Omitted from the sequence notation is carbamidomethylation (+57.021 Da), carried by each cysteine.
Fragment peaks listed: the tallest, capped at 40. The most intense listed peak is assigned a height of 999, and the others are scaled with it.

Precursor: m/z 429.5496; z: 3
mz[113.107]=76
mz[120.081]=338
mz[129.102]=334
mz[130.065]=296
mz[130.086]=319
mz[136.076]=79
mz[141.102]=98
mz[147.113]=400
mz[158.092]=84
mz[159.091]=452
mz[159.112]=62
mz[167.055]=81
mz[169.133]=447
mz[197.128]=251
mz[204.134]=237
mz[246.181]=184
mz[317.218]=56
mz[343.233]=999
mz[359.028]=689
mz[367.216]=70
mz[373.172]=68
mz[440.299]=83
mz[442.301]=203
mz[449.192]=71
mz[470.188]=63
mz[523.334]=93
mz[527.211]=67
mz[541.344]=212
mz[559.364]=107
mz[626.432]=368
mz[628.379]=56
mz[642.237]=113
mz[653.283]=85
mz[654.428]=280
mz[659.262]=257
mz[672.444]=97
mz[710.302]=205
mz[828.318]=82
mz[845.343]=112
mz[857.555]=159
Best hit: KDENGDWVPVK
Match confidence: 99%
PTMs: none; Monoisotopic mass: 1285.6303 Da; Share of listed intensity explained: 53%; Cleavages seen: 6 of 10; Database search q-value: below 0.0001; Precursor neutral mass: 1285.627 Da; Order not shown by the fragments: K1-E3, N4-D6
Ions assigned:
mz[113.107]=76 [?]
mz[120.081]=338 [?]
mz[129.102]=334 [y1-H2O+]
mz[130.065]=296 [?]
mz[130.086]=319 [y1-NH3+]
mz[136.076]=79 [?]
mz[141.102]=98 [?]
mz[147.113]=400 [y1+]
mz[158.092]=84 [?]
mz[159.091]=452 [W immonium]
mz[159.112]=62 [?]
mz[167.055]=81 [?]
mz[169.133]=447 [internal VP-CO]
mz[197.128]=251 [internal VP]
mz[204.134]=237 [?]
mz[246.181]=184 [y2+]
mz[317.218]=56 [?]
mz[343.233]=999 [y3+]
mz[359.028]=689 [?]
mz[367.216]=70 [?]
mz[373.172]=68 [b3+]
mz[440.299]=83 [?]
mz[442.301]=203 [y4+]
mz[449.192]=71 [?]
mz[470.188]=63 [b4-NH3+]
mz[523.334]=93 [?]
mz[527.211]=67 [b5-NH3+]
mz[541.344]=212 [?]
mz[559.364]=107 [?]
mz[626.432]=368 [?]
mz[628.379]=56 [y5+]
mz[642.237]=113 [b6-NH3+]
mz[653.283]=85 [?]
mz[654.428]=280 [?]
mz[659.262]=257 [b6+]
mz[672.444]=97 [?]
mz[710.302]=205 [?]
mz[828.318]=82 [b7-NH3+]
mz[845.343]=112 [b7+]
mz[857.555]=159 [?]

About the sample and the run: The sample was taken from Schistosoma mansoni. The sample: material: esophageal fragment of adult worm; time: adult, 45 days after mouse infection. Digestion of the proteins employed trypsin. Acquisition instrument: Q Exactive HF.